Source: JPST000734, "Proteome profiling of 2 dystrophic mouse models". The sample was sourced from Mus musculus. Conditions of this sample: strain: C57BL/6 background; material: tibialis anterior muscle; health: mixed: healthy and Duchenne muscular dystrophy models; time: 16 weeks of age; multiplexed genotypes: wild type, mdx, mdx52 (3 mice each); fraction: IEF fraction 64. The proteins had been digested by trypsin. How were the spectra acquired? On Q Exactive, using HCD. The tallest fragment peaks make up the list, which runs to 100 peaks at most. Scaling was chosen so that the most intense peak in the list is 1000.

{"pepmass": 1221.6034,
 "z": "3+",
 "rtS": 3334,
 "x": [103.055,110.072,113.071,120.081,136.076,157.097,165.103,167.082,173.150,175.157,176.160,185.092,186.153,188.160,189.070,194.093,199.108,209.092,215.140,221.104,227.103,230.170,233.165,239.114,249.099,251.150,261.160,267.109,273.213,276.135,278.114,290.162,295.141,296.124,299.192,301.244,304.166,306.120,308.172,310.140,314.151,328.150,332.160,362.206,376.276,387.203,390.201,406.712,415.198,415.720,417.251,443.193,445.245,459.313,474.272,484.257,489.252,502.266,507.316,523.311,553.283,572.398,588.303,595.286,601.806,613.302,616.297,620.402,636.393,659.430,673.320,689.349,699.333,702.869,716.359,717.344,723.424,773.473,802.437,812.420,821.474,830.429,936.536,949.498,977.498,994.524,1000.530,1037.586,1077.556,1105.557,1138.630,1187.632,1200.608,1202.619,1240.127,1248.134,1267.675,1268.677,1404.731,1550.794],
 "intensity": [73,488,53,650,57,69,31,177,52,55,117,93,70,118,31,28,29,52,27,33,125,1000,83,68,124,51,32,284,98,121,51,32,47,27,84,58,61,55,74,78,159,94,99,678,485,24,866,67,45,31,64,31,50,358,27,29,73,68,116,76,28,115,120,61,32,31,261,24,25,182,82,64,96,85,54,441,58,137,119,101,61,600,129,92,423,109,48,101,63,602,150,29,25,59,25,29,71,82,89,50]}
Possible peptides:
- (tmt)-C(cam)PETLFQPSFIGMESAGIHETTYNSIM(ox)K(tmt) 0.90
Formula: C156[13C]8H254N36[15N]2O50S3; Error: +0.3 ppm; Matched intensity: 83%; Bond coverage: 12 of 27
Ions assigned: y1 376.276; y2 523.311; y3 636.393; y4 723.424; y6 1000.530; b1 390.201; b3 616.297; b4 717.344; b5 830.429; b6 977.498; b7 1105.557; b8 1202.619; y2-CH4SO 459.313; y3-CH4SO 572.398; y4-CH4SO 659.430; y5-CH4SO 773.473; y6-CH4SO 936.536; y7-CH4SO 1037.586; y8-CH4SO 1138.630; y9-CH4SO 1267.675; y10-CH4SO 1404.731; b4-H2O 699.333; b5-H2O 812.420; a1 362.206; a3 588.303; a4 689.349; a5 802.437; a6 949.498; a7 1077.556; int. PS-CO 157.097; int. PS-H2O 167.082; int. PS 185.092; int. GM 189.070; int. PE-CO 199.108; int. PE-H2O 209.092; int. TL 215.140; int. PE 227.103; int. LF-CO 233.165; int. HE-CO 239.114; int. HE-H2O 249.099; int. IH 251.150; int. LF 261.160; int. HE 267.109; int. FQ 276.135; int. YN 278.114; int. GIH 308.172; int. PET-H2O 310.140; int. PSF-H2O 314.151; int. PET 328.150; int. PSF 332.160; int. PSFI 445.245; int. PSFIG 502.266; int. PETLFQ 716.359; H immonium 110.072; F immonium 120.081; Y immonium 136.076; whole tag 230.170; y9-CH4SO+i 1268.677